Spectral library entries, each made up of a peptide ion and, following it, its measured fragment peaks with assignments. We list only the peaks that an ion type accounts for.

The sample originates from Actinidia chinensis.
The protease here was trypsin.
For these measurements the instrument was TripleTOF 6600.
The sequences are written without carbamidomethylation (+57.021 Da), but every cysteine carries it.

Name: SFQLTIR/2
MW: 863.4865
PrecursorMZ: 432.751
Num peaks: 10
207.113 753 a_2
235.108 313 b_2
288.201 59 y_2
363.167 98 b_3
389.247 355 y_3
476.249 59 b_4
502.337 518 y_4
612.386 98 y_5-H2O
613.368 193 y_5-NH3
630.391 999 y_5
P(correct): 95%